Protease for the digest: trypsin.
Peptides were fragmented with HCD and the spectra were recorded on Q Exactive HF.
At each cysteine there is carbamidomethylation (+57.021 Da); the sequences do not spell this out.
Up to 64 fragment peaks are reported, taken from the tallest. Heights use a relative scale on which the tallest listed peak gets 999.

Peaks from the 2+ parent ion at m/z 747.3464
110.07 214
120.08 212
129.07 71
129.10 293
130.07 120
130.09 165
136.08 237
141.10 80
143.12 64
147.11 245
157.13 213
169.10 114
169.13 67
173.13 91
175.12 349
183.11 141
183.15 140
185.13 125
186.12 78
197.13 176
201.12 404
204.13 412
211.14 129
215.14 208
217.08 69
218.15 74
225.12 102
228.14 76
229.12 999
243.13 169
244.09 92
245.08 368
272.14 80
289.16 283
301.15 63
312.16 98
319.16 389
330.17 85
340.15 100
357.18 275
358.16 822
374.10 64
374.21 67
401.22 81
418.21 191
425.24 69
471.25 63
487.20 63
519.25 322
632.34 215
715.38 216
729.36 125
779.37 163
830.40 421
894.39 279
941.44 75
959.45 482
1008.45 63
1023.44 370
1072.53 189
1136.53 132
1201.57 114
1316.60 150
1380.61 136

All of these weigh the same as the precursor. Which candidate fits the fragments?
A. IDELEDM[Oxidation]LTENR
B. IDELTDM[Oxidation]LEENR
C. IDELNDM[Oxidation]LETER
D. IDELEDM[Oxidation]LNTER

A, IDELEDM[Oxidation]LTENR.

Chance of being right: 0.99
Fragment annotation:
175.12	y(1)
201.12	a(2)
229.12	b(2)
272.14	y(2)-NH3
289.16	y(2)
330.17	a(3)
340.15	b(3)-H2O
358.16	b(3)
418.21	y(3)
471.25	b(4)
487.20	DELE internal
519.25	y(4)
632.34	y(5)
715.38	y(6)-CH4SO
779.37	y(6)
830.40	y(7)-CH4SO
894.39	y(7)
959.45	y(8)-CH4SO
1023.44	y(8)
1072.53	y(9)-CH4SO
1136.53	y(9)
1201.57	y(10)-CH4SO
1316.60	y(11)-CH4SO
1380.61	y(11)